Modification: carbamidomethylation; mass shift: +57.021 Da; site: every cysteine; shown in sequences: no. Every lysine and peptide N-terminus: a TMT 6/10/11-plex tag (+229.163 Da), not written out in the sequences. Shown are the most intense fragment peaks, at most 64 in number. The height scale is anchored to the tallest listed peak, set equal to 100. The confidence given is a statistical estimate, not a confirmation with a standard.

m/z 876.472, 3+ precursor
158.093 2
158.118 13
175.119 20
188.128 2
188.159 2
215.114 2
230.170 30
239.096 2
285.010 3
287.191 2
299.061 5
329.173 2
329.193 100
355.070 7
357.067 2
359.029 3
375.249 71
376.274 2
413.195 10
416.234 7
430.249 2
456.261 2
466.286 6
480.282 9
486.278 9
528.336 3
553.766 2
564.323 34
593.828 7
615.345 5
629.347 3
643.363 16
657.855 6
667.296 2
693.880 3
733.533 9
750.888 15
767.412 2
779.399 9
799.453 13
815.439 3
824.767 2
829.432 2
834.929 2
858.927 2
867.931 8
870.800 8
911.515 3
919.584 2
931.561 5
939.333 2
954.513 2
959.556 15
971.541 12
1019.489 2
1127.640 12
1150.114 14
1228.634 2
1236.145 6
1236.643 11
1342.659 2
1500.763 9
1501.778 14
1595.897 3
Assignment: GEKGEP(+15.99)GGAGADGVP(+15.99)GKDGPR
Conf.: more likely than not
Lower-ranked matches: none in contention
Measured neutral mass: 2626.394 Da
Annotation:
158.093 2 y1-NH3
158.118 13 ?
175.119 20 y1
188.128 2 ?
188.159 2 ?
215.114 2 ?
230.170 30 cleaved tag
239.096 2 ?
285.010 3 ?
287.191 2 b1
299.061 5 ?
329.173 2 ?
329.193 100 y3
355.070 7 ?
357.067 2 ?
359.029 3 ?
375.249 71 ?
376.274 2 ?
413.195 10 ?
416.234 7 b2
430.249 2 ?
456.261 2 ?
466.286 6 ?
480.282 9 b5^2+
486.278 9 y7^2+
528.336 3 int P(+15.99)GK
553.766 2 ?
564.323 34 y9^2+
593.828 7 b8^2+
615.345 5 ?
629.347 3 b9^2+
643.363 16 int P(+15.99)GKD
657.855 6 b10^2+
667.296 2 ?
693.880 3 ?
733.533 9 ?
750.888 15 b12^2+
767.412 2 ?
779.399 9 b13^2+
799.453 13 ?
815.439 3 ?
824.767 2 ?
829.432 2 ?
834.929 2 y16^2+
858.927 2 ?
867.931 8 ?
870.800 8 precursor-NH3^3+
911.515 3 ?
919.584 2 ?
931.561 5 a5
939.333 2 ?
954.513 2 y7-NH3
959.556 15 b5
971.541 12 y7
1019.489 2 ?
1127.640 12 y9
1150.114 14 b18^2+
1228.634 2 ?
1236.145 6 ?
1236.643 11 ?
1342.659 2 ?
1500.763 9 b12
1501.778 14 b12 iso1
1595.897 3 ?

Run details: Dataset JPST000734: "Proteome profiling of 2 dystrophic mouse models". The material is from Mus musculus. Experimental condition: strain: C57BL/6 background; material: tibialis anterior muscle; health: mixed: healthy and Duchenne muscular dystrophy models; time: 16 weeks of age; multiplexed genotypes: wild type, mdx, mdx52 (3 mice each); fraction: IEF fraction 63. Proteins were proteolysed with trypsin. Instrument used: Q Exactive. Fragmentation used: HCD.